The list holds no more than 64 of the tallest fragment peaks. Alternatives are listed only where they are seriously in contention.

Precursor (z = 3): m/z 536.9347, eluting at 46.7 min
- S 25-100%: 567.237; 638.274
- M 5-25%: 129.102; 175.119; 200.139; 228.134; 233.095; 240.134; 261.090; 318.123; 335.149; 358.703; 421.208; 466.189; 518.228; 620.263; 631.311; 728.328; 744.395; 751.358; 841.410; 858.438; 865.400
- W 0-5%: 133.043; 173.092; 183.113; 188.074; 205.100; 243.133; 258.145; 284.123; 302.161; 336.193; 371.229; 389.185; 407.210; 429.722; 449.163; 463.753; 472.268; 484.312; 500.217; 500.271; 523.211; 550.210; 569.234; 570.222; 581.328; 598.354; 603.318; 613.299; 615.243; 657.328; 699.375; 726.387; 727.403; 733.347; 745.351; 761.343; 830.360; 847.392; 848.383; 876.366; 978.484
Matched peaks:
mz,ion
133.043,Imm-C(cam)
173.092,internal AT
175.119,y1
200.139,internal IN-CO
228.134,internal IN
233.095,a2
240.134,internal EK-H2O
243.133,internal EL
258.145,internal EK
261.090,b2
284.123,y4²⁺
318.123,y2-NH3
335.149,y2
371.229,internal KEL
389.185,b3
421.208,b7-NH3²⁺
429.722,b7²⁺
449.163,y3-NH3
466.189,y3
484.312,internal KELI
500.217,b4-H2O
500.271,internal EKEL
518.228,b4
550.210,y4-NH3
567.237,y4
603.318,a5
613.299,b5-H2O
620.263,y5-H2O
631.311,b5
638.274,y5
726.387,b6-H2O
733.347,y6-H2O
744.395,b6
751.358,y6
841.410,b7-NH3
847.392,y7-H2O
858.438,b7
865.400,y7
978.484,y8
Proposed sequence: MEKELINLATMC(cam)R
Certainty: 0.99
Elemental formula: C66H117N19O21S3 | Theoretical neutral mass: 1607.7834 Da | Precursor error: -0.7 ppm | Backbone bonds with an ion: 11 of 12 | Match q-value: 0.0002 | Precursor neutral mass: 1607.782 Da | Residues whose order the peaks leave open: M1-E2

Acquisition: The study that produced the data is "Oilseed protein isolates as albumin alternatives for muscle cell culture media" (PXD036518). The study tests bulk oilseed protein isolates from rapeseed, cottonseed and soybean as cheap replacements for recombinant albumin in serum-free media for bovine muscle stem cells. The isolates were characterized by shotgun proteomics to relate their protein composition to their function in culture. Recorded for this sample: organism: Glycine max; material: soybean protein isolate; extract: alkaline extraction, acid precipitation, soluble at pH 7.2, ultrafiltration 3 kDa. Peptides were produced with trypsin as the protease. Spectra from Orbitrap Exploris 480, fragmentation method HCD.